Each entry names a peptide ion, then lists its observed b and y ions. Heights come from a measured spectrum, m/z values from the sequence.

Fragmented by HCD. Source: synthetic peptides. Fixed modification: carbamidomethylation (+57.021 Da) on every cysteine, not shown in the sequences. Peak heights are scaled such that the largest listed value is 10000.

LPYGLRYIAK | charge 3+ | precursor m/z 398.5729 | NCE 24
147.113/400 y1
211.144/200 b2
218.150/200 y2
410.756/500 y7++
432.242/200 b7++
492.287/2900 y8++
540.814/10000 y9++
820.504/300 y7
863.477/100 b7
983.567/200 y8

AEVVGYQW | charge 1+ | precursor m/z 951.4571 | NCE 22
201.087/400 b2
300.155/2800 b3
333.156/6201 y2
399.224/2300 b4
456.245/2400 b5
496.219/2400 y3
553.241/3899 y4
619.309/9902 b6
652.309/5898 y5
747.367/10000 b7
751.377/2300 y6

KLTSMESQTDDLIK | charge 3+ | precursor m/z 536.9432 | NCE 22
147.113/2554 y1
242.186/638 b2
260.197/638 y2
343.234/1277 b3
345.678/1915 b6++
352.695/1702 y6++
373.281/213 y3
389.194/1915 b7++
416.724/1277 y7++
430.266/1064 b4
453.223/1064 b8++
460.240/2340 y8++
488.308/638 y4
503.747/1064 b9++
524.761/213 y9++
561.307/4255 b5
603.335/3618 y5
618.774/638 b11++
675.316/851 b12++
684.322/425 y12++
690.349/6382 b6
704.383/10000 y6
731.858/638 b13++
777.381/1915 b7
832.441/2128 y7
905.440/851 b8
919.473/1915 y8
1349.625/213 b12

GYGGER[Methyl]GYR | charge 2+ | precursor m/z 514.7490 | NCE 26
175.119/6299 y1
221.092/2900 b2
278.114/400 b3
283.164/10000 y4++
395.204/1899 y3
404.707/1600 y7++
486.238/600 y8++
565.320/500 y4
634.294/1300 b6
691.316/400 b7
808.406/400 y7
854.379/5298 b8

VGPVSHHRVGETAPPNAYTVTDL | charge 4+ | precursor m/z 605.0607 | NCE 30
132.102/4800 y1
157.097/100 b2
247.129/4600 y2
254.150/200 b3
348.177/1200 y3
419.555/300 b12+++
435.738/400 b8++
443.234/400 b13+++
475.585/900 b14+++
485.272/400 b9++
507.936/200 b15+++
513.783/200 b10++
545.950/1500 b16+++
548.293/200 y5
569.629/2700 b17+++
577.309/500 b6
578.305/700 b11++
614.311/200 y17+++
623.983/300 b18+++
628.828/1600 b12++
657.666/1600 b19+++
664.347/10000 b13++
712.873/1300 b14++
714.368/300 b7
724.371/800 b21+++
818.421/4500 b16++
853.940/6001 b17++
935.471/1500 b18++
985.995/500 b19++
989.492/200 y18++
1327.687/800 b13

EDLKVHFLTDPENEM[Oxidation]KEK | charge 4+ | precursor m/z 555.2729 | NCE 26
147.113/968 y1
245.077/645 b2
276.155/645 y2
397.689/1613 y6++
435.229/645 b7++
499.569/645 y12+++
510.737/10000 y8++
568.250/323 y9++
578.279/323 y14+++
599.809/4839 b10++
618.774/1936 y10++
620.977/645 y15+++
648.335/323 b11++
658.672/1613 y16+++
675.316/1936 y11++
680.328/645 y5
691.326/645 b17+++
697.014/968 y17+++
712.856/645 b12++
722.383/968 b6
748.851/968 y12++
794.371/1290 y6